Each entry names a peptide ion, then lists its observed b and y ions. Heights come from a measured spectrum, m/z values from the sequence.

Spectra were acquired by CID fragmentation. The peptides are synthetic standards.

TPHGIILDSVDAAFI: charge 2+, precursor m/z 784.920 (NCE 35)
279.170	98	y2
336.167	4	b3
350.207	15	y3
393.188	3	b4
421.245	14	y4
424.237	8	b8(2+)
506.272	30	b5
517.287	2	b10(2+)
536.271	13	y5
574.801	38	b11(2+)
610.320	62	b12(2+)
619.356	64	b6
635.340	67	y6
645.838	343	b13(2+)
719.372	999	b14(2+)
722.372	26	y7
732.440	39	b7
734.396	9	y14(2+)
837.399	26	y8
847.467	71	b8
934.499	19	b9
950.483	29	y9
1033.568	52	b10
1063.567	14	y10
1148.595	44	b11
1176.651	3	y11
1219.632	77	b12
1233.672	7	y12
1290.669	333	b13
1437.737	11	b14

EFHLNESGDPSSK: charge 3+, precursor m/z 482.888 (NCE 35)
147.113	4	y1
207.592	1	b3(2+)
209.618	95	y4(2+)
234.145	6	y2
267.132	25	y5(2+)
277.118	2	b2
295.643	27	y6(2+)
321.156	23	b5(2+)
321.177	23	y3
339.159	170	y7(2+)
385.677	73	b6(2+)
403.680	29	y8(2+)
414.177	5	b3
418.230	652	y4
429.193	175	b7(2+)
457.704	21	b8(2+)
460.701	12	y9(2+)
515.217	172	b9(2+)
517.243	9	y10(2+)
527.261	9	b4
533.257	128	y5
563.744	2	b10(2+)
585.773	15	y11(2+)
590.278	999	y6
607.260	5	b11(2+)
641.304	32	b5
650.776	4	b12(2+)
659.307	26	y12(2+)
677.310	342	y7
770.347	39	b6
806.353	17	y8
857.379	6	b7
914.400	3	b8
1029.427	5	b9

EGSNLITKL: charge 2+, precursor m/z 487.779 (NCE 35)
187.071	7	b2
237.668	2	y4(2+)
260.197	57	y2
274.103	5	b3
294.210	2	y5(2+)
351.231	7	y6(2+)
361.245	144	y3
388.146	999	b4
422.232	244	b8(2+)
423.258	234	y8(2+)
474.329	144	y4
501.230	12	b5
587.413	17	y5
614.314	19	b6
701.456	16	y6
715.362	46	b7
788.488	7	y7
843.457	47	b8
845.509	866	y8

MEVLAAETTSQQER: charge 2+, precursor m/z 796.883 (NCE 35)
261.090	97	b2
304.162	102	y2
360.159	255	b3
432.220	422	y3
473.243	120	b4
489.728	5	y8(2+)
525.247	22	y9(2+)
544.280	276	b5
560.279	429	y4
615.317	325	b6
617.307	57	y11(2+)
647.311	925	y5
666.841	141	y12(2+)
731.363	65	y13(2+)
744.360	498	b7
748.358	585	y6
845.407	264	b8
849.406	872	y7
946.455	309	b9
978.449	822	y8
1033.487	150	b10
1049.486	999	y9
1120.523	583	y10
1161.546	261	b11
1233.607	263	y11
1289.604	237	b12
1332.675	48	y12
1418.647	227	b13
1461.718	2	y13

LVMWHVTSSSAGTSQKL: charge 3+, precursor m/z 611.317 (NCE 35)
213.160	116	b2
238.147	3	y4(2+)
260.197	57	y2
288.671	11	y5(2+)
317.182	23	y6(2+)
334.173	34	b5(2+)
344.200	49	b3
352.701	33	y7(2+)
388.255	38	y3
396.217	35	y8(2+)
434.231	52	b7(2+)
439.733	46	y9(2+)
475.287	134	y4
483.249	30	y10(2+)
521.263	115	b9(2+)
530.280	60	b4
533.772	41	y11(2+)
564.779	176	b10(2+)
576.335	202	y5
583.307	316	y12(2+)
600.298	413	b11(2+)
628.808	37	b12(2+)
633.357	429	y6
651.836	25	y13(2+)
667.338	137	b5
679.332	84	b13(2+)
704.394	137	y7
722.848	55	b14(2+)
744.876	68	y14(2+)
766.407	27	b6
786.877	262	b15(2+)
791.426	62	y8
810.396	999	y15(2+)
850.925	563	b16(2+)
859.930	39	y16(2+)
867.455	87	b7
878.458	33	y9
954.487	27	b8
965.490	29	y10
1041.519	21	b9
1066.537	11	y11
1128.551	17	b10
1165.606	10	y12
1199.588	11	b11
1256.609	3	b12
1357.657	1	b13
1444.689	1	b14

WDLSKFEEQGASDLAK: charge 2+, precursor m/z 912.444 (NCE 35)
302.114	138	b2
331.234	142	y3
395.209	13	y8(2+)
415.198	86	b3
446.261	69	y4
502.230	105	b4
518.243	33	b8(2+)
524.251	10	y10(2+)
533.293	175	y5
582.272	52	b9(2+)
604.330	145	y6
610.783	29	b10(2+)
630.325	99	b5
646.301	33	b11(2+)
661.352	485	y7
689.817	31	b12(2+)
705.349	269	y13(2+)
747.331	182	b13(2+)
761.891	917	y14(2+)
777.393	247	b6
789.410	221	y8
803.873	44	b14(2+)
819.404	240	y15(2+)
839.391	96	b15(2+)
906.436	4	b7
918.453	35	y9
1035.478	232	b8
1047.495	477	y10
1163.537	165	b9
1194.564	999	y11
1220.558	24	b10
1291.595	117	b11
1322.659	150	y12
1378.627	50	b12
1409.691	142	y13
1493.654	193	b13
1522.775	28	y14
1606.738	57	b14
1637.802	6	y15
1677.776	79	b15